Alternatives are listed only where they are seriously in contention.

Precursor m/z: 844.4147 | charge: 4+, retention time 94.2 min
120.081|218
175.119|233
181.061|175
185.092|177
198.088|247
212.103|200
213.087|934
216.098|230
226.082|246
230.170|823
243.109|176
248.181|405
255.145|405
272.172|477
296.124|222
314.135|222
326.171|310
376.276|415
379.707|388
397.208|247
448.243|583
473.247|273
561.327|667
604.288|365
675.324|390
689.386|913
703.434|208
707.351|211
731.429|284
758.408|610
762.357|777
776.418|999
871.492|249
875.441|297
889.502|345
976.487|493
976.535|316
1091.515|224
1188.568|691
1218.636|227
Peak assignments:
175.119,y1
272.172,y2
473.247,y4
604.288,y5
675.324,y6
762.357,y7
875.441,y8
976.487,y9
1091.515,y10
1188.568,y11
448.243,b2
561.327,b3
689.386,b4
776.418,b5
889.502,b6
976.535,b7
1218.636,b9
255.145,y2-NH3
758.408,b5-H2O
871.492,b6-H2O
185.092,PD-CO internal
198.088,QS-H2O internal
212.103,NP internal
213.087,PD internal
216.098,QS internal
243.109,QN internal
296.124,PDT-H2O internal
314.135,PDT internal
326.171,PDL internal
397.208,PDLA internal
230.170,tag ion
Top hit: [TMT6plex]-SMLQSLSQNPDLAAQMQNPDTLSAMSNPR
How sure: 99%
Mods: a TMT 6/10/11-plex tag on the N-terminus
Elemental formula: C136[13C]4H233N40[15N]O49S3
Precursor error: +0.9 ppm
Matched intensity: 84%
Source protein: Isoform 2 of Ubiquilin-1 (Ubqln1, Q8R317-2)
Location: 396-424
Precursor neutral mass: 3373.630 Da

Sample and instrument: Source organism: Mus musculus. Mice were colonized from birth with the minimal microbiota Oligo-MM with or without Extibacter muris and fed a low-fat or high-fat diet for eight weeks. Liver proteomes were measured by TMT-labelled untargeted proteomics to assess the effect of E. muris colonization. Experimental condition: material: liver. The proteins had been digested by trypsin. MS/MS acquired on Q Exactive HF.